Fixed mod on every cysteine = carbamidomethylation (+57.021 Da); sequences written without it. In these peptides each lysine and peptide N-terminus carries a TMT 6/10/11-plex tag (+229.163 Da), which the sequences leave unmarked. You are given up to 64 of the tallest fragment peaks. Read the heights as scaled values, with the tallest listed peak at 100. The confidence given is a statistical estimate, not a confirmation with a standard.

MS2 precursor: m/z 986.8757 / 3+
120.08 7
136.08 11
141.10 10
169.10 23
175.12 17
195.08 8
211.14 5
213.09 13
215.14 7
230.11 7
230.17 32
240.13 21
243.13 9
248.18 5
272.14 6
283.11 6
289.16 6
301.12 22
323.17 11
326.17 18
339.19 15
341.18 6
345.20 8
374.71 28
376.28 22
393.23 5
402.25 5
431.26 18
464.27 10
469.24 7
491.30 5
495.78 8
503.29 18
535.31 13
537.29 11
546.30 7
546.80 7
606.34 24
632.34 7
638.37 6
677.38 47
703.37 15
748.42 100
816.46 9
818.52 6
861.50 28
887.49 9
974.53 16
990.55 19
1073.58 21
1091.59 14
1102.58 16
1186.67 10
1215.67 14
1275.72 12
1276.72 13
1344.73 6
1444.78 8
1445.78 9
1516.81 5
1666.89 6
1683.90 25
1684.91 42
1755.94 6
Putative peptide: YAAAAALETLAPAATQLQSAIAETLNR - secure
Mods: only the fixed ones | Calculated mass: 2957.6025 Da | Error: +0.9 ppm | Cleavages seen: 22 of 26 | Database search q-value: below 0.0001 | Measured neutral mass: 2957.605 Da | Order taken from the database: L10-A11, P12-A14, T15-Q16
Assignments: y1 at 175.12, y2 at 289.16, y3 at 402.25, y4 at 503.29, y5 at 632.34, y6 at 703.37, y7 at 816.46, y8 at 887.49, y9 at 974.53, y10 at 1102.58, y11 at 1215.67, y13 at 1444.78, y16 at 1683.90, b1 at 393.23, b2 at 464.27, b3 at 535.31, b4 at 606.34, b5 at 677.38, b6 at 748.42, b7 at 861.50, b8 at 990.55, b9 at 1091.59, b11 at 1275.72, y2-NH3 at 272.14, y16-NH3 at 1666.89, b9-H2O at 1073.58, b10-H2O at 1186.67, int. AP-CO at 141.10, int. AP at 169.10, int. TL at 215.14, int. TQ at 230.11, int. APA at 240.13, int. LE at 243.13, int. PAAT at 341.18, int. PAATQ at 469.24, imm(Y) at 136.08, tag ion at 230.17, b11 M+1 at 1276.72, y13 M+1 at 1445.78, y16 M+1 at 1684.91

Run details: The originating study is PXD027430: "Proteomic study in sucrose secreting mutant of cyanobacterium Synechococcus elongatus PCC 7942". The sample under study is from Synechococcus elongatus PCC 7942 = FACHB-805. Sample details: strain: PCC 7942. Digestion: trypsin. Spectra were acquired on Q Exactive HF.